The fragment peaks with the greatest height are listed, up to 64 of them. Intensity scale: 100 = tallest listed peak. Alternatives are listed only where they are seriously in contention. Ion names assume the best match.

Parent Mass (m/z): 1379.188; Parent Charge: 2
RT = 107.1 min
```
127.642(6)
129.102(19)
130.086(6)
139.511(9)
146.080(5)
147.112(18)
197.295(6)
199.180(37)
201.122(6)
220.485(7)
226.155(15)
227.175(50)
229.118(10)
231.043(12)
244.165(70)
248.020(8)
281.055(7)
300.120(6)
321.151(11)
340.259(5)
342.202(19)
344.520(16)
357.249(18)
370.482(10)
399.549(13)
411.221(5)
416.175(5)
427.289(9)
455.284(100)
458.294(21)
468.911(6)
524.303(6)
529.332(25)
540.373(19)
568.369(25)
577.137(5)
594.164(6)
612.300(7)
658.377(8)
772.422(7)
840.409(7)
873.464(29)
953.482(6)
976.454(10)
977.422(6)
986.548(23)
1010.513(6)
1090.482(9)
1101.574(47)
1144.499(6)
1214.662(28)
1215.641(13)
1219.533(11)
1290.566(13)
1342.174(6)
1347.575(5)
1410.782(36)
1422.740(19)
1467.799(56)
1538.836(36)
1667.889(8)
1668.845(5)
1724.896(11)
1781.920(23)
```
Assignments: y1 +K (147.112), y2 +P (244.165), y3 +L (357.249), y4 +T (458.294), y5 +A (529.332), y6 +E (658.377), y7 +N (772.422), y8 +T (873.464), y9 +I (986.548), y10 +D (1101.574), y11 +I (1214.662), y13 +PV (1410.782), y14 +G (1467.799), y15 +A (1538.836), y16 +E (1667.889), y17 +G (1724.896), y18 +G (1781.920), b2 +LL (227.175), b3 +I (340.259), b4 +D (455.284), b5 +I (568.369), b6 +C(+305.07) (976.454), b8 +GG (1090.482), b9 +E (1219.533), b10 +A (1290.566), b11 +G (1347.575), y1-H2O (129.102), y1-NH3 (130.086), y2-H2O (226.155), a2 (199.180), a4 (427.289), a5 (540.373), int. ID-CO (201.122), int. ID (229.118), int. LID (342.202), int. TNEA (416.175)
What it could be: {"LLIDIC(+305.07)GGEAGPVIDITNEATLPK": "fairly high, 90%"}
Modifications: glutathionylation on C6; Molecular formula: C118H197N29O42S2; Explained intensity: 79%; Backbone bonds with an ion: 21 of 23; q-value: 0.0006; Source protein: Phenylalanine--tRNA ligase beta subunit (pheT, Q8XE32); Residues: 379-402; Order taken from the database: P12-V13

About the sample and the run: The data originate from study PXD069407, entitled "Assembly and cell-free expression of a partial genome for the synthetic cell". Sample conditions: material: cell-free expression reaction (PURE system); time: 16 h at 37 °C; extract: tryptic digest. enzyme=trypsin. The experiment used Q Exactive as its mass spectrometer.